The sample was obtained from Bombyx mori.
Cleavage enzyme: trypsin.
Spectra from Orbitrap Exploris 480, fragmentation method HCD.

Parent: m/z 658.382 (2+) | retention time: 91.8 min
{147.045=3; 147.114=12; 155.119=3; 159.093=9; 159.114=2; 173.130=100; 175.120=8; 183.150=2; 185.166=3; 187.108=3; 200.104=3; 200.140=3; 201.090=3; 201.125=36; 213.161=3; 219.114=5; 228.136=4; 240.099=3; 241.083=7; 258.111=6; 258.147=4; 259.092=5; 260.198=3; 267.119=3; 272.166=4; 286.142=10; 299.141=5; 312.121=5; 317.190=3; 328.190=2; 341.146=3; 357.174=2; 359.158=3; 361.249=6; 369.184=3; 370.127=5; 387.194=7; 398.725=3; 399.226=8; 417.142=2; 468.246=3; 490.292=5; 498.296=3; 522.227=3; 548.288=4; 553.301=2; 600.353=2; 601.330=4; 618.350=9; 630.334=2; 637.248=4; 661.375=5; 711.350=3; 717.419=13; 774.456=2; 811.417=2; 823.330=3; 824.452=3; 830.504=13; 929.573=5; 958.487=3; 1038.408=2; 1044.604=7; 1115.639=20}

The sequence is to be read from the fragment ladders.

Given a precursor m/z of 658.382 and a charge of 2+, the neutral mass equals 1314.749 Da.

The y ladder begins at 19.018 (water plus a proton) and is read from the C-terminus:
y1 147.114: +128.096 = K
y2 260.198: +113.084 = L/I
y3 361.249: +101.051 = T
y4 490.292: +129.043 = E
y5 618.350: +128.058 = Q
y6 717.419: +99.069 = V
y7 830.504: +113.085 = L/I
y8 929.573: +99.069 = V
y9 1044.604: +115.031 = D
y10 1115.639: +71.035 = A
Gap between the last y ion and the whole peptide (MH+): 200.12 = a gap that could be L/I + S, or T + V

For the b series, read from the N-terminus and start from a proton (1.007):
b2 201.125: +200.118 = a gap that could be L/I + S, or T + V
b3 272.166: +71.041 = A
b4 387.194: +115.028 = D

What the steps support is <gap 200.118>ADVLVQETLK; they leave the rest open. Mass does not tell L from I, so L stands for either.

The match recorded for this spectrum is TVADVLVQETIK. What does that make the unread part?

Gap 200.118 -> TV (200.116)
The peptide's calculated mass is 1314.739 Da.

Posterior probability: 99%
Interpreted peaks: 147.114 [y1], 260.198 [y2], 361.249 [y3], 490.292 [y4], 618.350 [y5], 717.419 [y6], 830.504 [y7], 929.573 [y8], 1044.604 [y9], 1115.639 [y10], 201.125 [b2], 272.166 [b3], 387.194 [b4], 369.184 [b4-H2O], 468.246 [b5-H2O], 173.130 [a2], 185.166 [int. VL-CO], 200.140 [int. VQ-CO], 213.161 [int. VL], 228.136 [int. VQ], 240.099 [int. QE-H2O], 258.111 [int. QE], 286.142 [int. VAD], 328.190 [int. DVL], 341.146 [int. QET-H2O], 359.158 [int. QET], 399.226 [int. ADVL]